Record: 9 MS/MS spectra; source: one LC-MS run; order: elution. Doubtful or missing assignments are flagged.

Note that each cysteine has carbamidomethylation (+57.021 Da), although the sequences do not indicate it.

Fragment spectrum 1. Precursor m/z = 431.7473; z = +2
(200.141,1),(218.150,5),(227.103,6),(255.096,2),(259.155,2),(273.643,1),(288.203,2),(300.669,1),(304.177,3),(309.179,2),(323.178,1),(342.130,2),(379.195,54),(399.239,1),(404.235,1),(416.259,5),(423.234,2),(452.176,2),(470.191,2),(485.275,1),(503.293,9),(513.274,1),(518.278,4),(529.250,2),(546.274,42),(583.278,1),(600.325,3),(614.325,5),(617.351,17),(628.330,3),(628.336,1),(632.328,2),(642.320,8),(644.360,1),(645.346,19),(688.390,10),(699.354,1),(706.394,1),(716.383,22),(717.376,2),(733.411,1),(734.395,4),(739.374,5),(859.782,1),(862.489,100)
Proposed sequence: RFQNVAK
Posterior probability: 70%
Other possibilities: anything else, 30%
Measured neutral mass: 861.480 Da
What each peak is: y2-18 = 200.14 | y2 = 218.15 | b4^2 = 273.64 | b2 = 304.18 | b5^2 = 323.18 | a3 = 404.24 | precursor-17^2 = 423.23 | b4-17 = 529.25 | b4 = 546.27 | a5 = 617.35 | b5 = 645.35 | a6 = 688.39 | b6-17 = 699.35 | y6 = 706.39 | b6 = 716.38 | precursor = 862.49

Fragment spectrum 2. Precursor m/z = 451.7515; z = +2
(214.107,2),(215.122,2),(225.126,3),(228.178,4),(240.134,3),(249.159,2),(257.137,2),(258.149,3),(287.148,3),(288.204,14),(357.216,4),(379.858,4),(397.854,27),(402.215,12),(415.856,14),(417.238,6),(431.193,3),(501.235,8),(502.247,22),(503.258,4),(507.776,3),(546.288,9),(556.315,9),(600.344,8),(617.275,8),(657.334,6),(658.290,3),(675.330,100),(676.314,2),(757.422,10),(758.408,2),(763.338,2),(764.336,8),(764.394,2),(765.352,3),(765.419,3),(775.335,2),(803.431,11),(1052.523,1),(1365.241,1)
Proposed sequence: VKEEELR
Posterior probability: 90%
Other possibilities: none
Calculated monoisotopic mass: 901.4869 Da
Measured neutral mass: 901.488 Da
What each peak is: y2 = 288.20 | b3 = 357.22 | y6^2 = 402.22 | y3 = 417.24 | y4 = 546.29 | y5 = 675.33 | y6 = 803.43

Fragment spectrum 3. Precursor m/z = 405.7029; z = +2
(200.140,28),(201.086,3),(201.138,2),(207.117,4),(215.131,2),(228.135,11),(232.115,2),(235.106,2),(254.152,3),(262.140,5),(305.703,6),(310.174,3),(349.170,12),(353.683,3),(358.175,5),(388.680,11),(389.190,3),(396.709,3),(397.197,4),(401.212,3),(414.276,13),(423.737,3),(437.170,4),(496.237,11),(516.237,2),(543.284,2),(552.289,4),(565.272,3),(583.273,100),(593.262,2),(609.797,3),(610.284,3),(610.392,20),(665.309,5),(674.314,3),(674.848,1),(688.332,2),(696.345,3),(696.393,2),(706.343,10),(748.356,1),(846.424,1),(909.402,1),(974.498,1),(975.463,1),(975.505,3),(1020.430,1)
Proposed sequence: NISFSDK
Posterior probability: 85%
Other possibilities: anything else, 15%
Calculated monoisotopic mass: 809.3919 Da
Measured neutral mass: 809.391 Da
What each peak is: a2 = 200.14 | b2 = 228.14 | int SF = 235.11 | y2 = 262.14 | y3 = 349.17 | precursor-17^2 = 397.20 | y4 = 496.24 | y5-18 = 565.27 | y5 = 583.27 | y6 = 696.35

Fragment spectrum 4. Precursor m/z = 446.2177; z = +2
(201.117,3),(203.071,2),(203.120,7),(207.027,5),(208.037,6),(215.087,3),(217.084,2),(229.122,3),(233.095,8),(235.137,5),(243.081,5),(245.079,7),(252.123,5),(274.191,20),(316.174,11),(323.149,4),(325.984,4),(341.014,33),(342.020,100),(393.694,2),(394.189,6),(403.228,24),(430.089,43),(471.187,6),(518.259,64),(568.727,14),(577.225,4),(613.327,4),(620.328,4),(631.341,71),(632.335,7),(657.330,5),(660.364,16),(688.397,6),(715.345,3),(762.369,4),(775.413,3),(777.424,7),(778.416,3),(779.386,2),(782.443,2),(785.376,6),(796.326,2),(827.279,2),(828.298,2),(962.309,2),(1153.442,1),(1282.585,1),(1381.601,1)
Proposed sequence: EMLDEVR
Posterior probability: 95%
Other possibilities: none
Calculated monoisotopic mass: 890.4168 Da
Measured neutral mass: 890.421 Da
What each peak is: a2 = 233.10 | b2-18 = 243.08 | y2 = 274.19 | y5^2 = 316.17 | y3 = 403.23 | b4-18 = 471.19 | y4 = 518.26 | y5-18 = 613.33 | y5 = 631.34 | y6 = 762.37

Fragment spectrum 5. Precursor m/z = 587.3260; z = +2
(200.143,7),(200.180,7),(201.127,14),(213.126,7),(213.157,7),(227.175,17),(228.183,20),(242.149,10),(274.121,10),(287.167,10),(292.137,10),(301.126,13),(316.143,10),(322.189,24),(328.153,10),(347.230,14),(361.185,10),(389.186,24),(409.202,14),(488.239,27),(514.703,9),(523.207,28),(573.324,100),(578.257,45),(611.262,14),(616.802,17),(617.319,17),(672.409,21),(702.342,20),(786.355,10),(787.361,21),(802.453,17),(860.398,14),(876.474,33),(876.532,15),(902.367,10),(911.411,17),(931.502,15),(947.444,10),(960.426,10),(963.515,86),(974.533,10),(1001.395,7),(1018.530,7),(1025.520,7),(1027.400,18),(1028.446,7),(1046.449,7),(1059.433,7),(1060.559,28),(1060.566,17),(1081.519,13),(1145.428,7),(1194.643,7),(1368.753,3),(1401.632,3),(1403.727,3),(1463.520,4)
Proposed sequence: LPSGFVPETVK
Posterior probability: 75%
Other possibilities: anything else, 25%
Measured neutral mass: 1172.637 Da
What each peak is: y5^2 = 287.17 | int PET = 328.15 | y3 = 347.23 | y5 = 573.32 | y8 = 876.47 | y9 = 963.52 | y10 = 1060.57

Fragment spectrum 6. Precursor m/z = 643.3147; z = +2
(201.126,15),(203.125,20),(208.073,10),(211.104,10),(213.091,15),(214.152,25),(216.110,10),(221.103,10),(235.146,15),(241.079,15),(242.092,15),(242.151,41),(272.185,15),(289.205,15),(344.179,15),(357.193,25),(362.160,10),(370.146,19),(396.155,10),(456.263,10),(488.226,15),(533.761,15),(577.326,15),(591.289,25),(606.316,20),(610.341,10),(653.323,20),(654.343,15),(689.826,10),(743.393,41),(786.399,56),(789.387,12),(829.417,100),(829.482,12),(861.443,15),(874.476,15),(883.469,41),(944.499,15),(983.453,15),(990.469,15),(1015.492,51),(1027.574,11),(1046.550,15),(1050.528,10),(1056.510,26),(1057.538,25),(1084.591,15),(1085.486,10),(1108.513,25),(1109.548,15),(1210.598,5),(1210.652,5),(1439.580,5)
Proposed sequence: unidentified
Measured neutral mass: 1284.615 Da

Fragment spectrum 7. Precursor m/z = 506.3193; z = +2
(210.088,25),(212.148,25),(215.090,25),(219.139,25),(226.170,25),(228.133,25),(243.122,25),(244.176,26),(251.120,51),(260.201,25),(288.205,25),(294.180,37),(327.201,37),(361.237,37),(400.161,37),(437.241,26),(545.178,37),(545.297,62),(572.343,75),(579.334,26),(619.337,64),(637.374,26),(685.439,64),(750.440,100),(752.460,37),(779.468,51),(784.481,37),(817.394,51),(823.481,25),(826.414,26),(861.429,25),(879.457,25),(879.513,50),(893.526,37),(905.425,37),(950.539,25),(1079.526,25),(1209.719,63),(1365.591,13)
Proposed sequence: LNVLANVIR
Posterior probability: 60%
Other possibilities: anything else, 40%
Measured neutral mass: 1010.624 Da
What each peak is: b2 = 228.13 | y2 = 288.21 | b3 = 327.20 | y5 = 572.34 | y6 = 685.44

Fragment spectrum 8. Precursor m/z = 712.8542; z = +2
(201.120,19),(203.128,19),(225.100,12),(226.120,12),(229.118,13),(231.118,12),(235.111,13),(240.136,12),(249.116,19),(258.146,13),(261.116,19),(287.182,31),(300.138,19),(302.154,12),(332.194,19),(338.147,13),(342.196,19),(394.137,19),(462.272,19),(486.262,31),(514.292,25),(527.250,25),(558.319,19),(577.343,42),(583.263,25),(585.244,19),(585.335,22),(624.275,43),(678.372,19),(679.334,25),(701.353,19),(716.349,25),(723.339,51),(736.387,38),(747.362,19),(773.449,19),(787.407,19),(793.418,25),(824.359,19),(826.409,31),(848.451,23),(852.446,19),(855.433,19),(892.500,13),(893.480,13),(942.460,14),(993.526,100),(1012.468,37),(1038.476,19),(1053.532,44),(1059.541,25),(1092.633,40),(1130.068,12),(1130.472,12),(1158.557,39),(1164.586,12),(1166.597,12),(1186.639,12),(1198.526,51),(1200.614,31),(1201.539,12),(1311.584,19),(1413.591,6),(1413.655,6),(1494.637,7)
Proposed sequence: LLDAWFTSTQDK
Posterior probability: 65%
Other possibilities: anything else, 35%
Measured neutral mass: 1423.694 Da
What each peak is: b3 = 342.20 | y6 = 679.33 | y7 = 826.41 | y8 = 1012.47 | y10 = 1198.53

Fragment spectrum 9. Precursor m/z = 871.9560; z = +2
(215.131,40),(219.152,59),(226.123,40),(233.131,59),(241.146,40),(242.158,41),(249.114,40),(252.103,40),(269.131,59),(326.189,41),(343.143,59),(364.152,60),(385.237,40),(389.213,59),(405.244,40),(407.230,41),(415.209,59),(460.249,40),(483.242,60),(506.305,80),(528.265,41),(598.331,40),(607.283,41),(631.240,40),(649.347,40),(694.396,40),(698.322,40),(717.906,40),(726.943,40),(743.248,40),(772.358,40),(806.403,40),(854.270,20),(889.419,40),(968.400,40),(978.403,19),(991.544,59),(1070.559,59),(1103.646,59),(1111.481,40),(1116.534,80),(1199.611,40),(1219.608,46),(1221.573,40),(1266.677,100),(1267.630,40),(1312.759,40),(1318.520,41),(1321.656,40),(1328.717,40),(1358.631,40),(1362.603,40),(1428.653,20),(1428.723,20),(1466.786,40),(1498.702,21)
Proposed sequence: FESLYQENLIVPYK
Posterior probability: 65%
Other possibilities: anything else, 35%
Measured neutral mass: 1741.897 Da
What each peak is: b3 = 364.15 | y3 = 407.23 | y4 = 506.31 | b10-18 = 1219.61 | y10 = 1266.68 | y12 = 1466.79

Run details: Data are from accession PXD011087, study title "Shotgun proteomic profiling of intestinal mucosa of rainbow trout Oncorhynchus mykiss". Species sampled: Oncorhynchus mykiss. Proteins were digested with trypsin. The instrument used was TripleTOF 5600.